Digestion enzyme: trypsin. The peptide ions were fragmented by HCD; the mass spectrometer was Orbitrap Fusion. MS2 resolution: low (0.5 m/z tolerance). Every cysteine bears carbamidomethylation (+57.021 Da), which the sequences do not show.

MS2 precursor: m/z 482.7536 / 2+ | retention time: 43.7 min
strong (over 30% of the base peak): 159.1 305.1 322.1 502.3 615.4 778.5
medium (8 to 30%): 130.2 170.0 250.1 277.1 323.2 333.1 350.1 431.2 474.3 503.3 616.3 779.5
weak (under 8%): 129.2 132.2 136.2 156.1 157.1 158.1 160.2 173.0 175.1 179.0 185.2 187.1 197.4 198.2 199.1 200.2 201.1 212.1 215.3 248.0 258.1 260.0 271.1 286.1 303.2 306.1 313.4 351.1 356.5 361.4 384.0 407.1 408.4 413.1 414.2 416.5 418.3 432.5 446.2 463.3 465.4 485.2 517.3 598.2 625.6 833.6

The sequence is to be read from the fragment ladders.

A neutral mass of 963.493 Da follows from the precursor at m/z 482.7536 with charge 2+.

y series, reading in from the C-terminus, initial value water plus a proton (19.018):
y1 175.1: +156.1 = R
y? 303.2: +128.1 = a mass that would fit K/Q, or A + G
y? 431.2: +128.0 = K/Q
y? 502.3: +71.1 = A
y? 615.4: +113.1 = L/I
y? 778.5: +163.1 = Y
Last y -> MH+ (whole peptide): 186.0 = W

The b series is read from the N-terminus and starts from a proton (1.007):
b2 350.1: +349.1 = a mass that would fit W + Y
b3 463.3: +113.2 = L/I

Result: WYLA(K/Q)[128.1 Da]R, incomplete where a mass is shown. Read L as L or I.

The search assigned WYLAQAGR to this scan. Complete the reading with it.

The gap of 128.1 is AG, calculated 128.059.
Its calculated mass is 963.493 Da, and the precursor gives 963.493.

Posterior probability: 99%
What each peak is:
- immonium Y, 136.2
- y1, 175.1
- y3, 303.2
- a2, 322.1
- b2-NH3, 333.1
- b2, 350.1
- b2 isotope, 351.1
- y4-NH3, 414.2
- y4, 431.2
- b3, 463.3
- y5-NH3, 485.2
- y5, 502.3
- y5 isotope, 503.3
- y6, 615.4
- y6 isotope, 616.3
- y7, 778.5
- y7 isotope, 779.5